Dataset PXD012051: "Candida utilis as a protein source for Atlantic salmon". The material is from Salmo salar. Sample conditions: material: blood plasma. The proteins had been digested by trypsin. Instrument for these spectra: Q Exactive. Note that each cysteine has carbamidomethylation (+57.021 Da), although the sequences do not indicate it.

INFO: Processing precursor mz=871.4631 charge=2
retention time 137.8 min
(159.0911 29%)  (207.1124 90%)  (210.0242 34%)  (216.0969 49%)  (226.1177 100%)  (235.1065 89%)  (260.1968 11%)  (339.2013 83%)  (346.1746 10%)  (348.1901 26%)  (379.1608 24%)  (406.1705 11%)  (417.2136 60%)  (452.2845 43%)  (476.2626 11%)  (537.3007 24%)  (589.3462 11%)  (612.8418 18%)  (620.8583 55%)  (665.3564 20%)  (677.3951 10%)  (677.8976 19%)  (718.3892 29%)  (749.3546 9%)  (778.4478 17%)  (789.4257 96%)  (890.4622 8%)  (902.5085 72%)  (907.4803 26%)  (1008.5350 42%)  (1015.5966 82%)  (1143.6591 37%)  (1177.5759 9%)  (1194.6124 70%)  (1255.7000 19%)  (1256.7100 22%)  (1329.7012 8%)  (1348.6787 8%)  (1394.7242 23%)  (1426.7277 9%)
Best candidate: AYLSIWTELQNYIK [almost certain]
Molecular formula: C83H124N18O23; Explained intensity: 39%; Stretches of unproven order: A1-Y2, S4-I5, N11-Y12, I13-K14
Ions assigned: 260.1968: y2, 537.3007: y4, 665.3564: y5, 778.4478: y6, 907.4803: y7, 1008.5350: y8, 1194.6124: y9, 1394.7242: y11, 235.1065: b2, 348.1901: b3, 890.4622: y7-NH3, 1177.5759: y9-NH3, 417.2136: b4-H2O, 207.1124: a2, 406.1705: int QNY, 159.0911: imm(W)